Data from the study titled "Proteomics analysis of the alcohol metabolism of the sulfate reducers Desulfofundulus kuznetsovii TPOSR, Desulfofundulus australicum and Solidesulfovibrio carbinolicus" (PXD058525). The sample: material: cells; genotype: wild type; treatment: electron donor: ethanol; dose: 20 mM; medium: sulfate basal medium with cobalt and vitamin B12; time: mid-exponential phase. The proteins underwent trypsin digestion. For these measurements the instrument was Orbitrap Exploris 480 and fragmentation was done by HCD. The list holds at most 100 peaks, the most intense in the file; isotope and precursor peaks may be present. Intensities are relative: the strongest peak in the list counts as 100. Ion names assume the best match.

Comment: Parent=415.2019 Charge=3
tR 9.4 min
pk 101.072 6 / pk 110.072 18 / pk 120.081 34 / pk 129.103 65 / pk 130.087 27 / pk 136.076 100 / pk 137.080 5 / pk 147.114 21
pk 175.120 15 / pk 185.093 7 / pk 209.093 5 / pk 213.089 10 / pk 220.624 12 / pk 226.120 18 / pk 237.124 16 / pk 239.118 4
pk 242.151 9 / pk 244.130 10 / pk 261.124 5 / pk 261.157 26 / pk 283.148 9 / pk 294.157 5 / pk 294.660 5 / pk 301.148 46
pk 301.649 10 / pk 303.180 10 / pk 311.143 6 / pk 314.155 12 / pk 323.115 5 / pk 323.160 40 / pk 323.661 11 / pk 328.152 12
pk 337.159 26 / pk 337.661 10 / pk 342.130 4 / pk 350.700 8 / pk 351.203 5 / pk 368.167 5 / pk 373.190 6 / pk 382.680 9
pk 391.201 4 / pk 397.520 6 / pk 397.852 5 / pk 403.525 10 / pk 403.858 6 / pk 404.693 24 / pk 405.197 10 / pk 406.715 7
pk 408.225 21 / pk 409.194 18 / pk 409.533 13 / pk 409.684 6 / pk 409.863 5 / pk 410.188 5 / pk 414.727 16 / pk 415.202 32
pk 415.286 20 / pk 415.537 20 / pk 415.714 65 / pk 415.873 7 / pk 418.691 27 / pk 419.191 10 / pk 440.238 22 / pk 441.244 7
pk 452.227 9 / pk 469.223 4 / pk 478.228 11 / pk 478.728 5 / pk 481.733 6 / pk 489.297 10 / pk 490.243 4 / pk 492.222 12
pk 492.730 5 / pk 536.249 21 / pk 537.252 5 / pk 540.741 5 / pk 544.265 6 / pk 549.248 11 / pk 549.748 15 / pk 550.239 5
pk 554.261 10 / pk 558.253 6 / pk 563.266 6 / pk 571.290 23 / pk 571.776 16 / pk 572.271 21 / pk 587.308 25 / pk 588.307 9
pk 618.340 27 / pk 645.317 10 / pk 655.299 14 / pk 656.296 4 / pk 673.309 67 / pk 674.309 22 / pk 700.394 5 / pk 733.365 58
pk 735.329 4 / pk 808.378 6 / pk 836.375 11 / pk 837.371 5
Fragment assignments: {"136.076": "Imm-Y", "673.309": "b5", "129.103": "y1-H2O", "120.081": "Imm-F", "415.202": "prec^3+", "130.087": "y1-NH3", "418.691": "b6^2+", "261.157": "y2", "337.159": "b5^2+", "571.290": "y4", "674.309": "b5 iso1", "147.114": "y1", "408.225": "y3", "536.249": "b4", "415.537": "prec^3+ iso1", "110.072": "Imm-H", "409.194": "prec-H2O^3+", "237.124": "a2", "571.776": "y8^2+", "549.748": "b8^2+ iso1", "655.299": "b5-H2O", "409.533": "prec-H2O^3+ iso1", "492.222": "b7^2+", "328.152": "b5-H2O^2+", "836.375": "b6", "549.248": "b8^2+", "244.130": "y2-NH3", "645.317": "a5", "337.661": "b5^2+ iso1", "554.261": "y4-NH3", "419.191": "b6^2+ iso1", "283.148": "internal YF-CO", "415.873": "prec^3+ iso2", "563.266": "y8-NH3^2+", "311.143": "internal YF", "409.684": "b6-H2O^2+", "481.733": "y7-NH3^2+", "808.378": "a6", "137.080": "Imm-Y iso1", "410.188": "b6-H2O^2+ iso1", "537.252": "b4 iso1", "490.243": "y7^2+", "656.296": "b5-H2O iso1", "391.201": "y3-NH3"}
Candidate: TYRDHYFNK
Assignment confidence: 99%
Modifications: none; Elemental formula: C57H78N16O16; Monoisotopic mass: 1242.5782 Da; Mass error: +4.6 ppm; Bonds covered: 7 of 8; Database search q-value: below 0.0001; Protein: Ribosomal RNA large subunit methyltransferase E (rlmE, A0A4P6HZT8); Observed mass: 1242.584 Da; Stretches of unproven order: R3-D4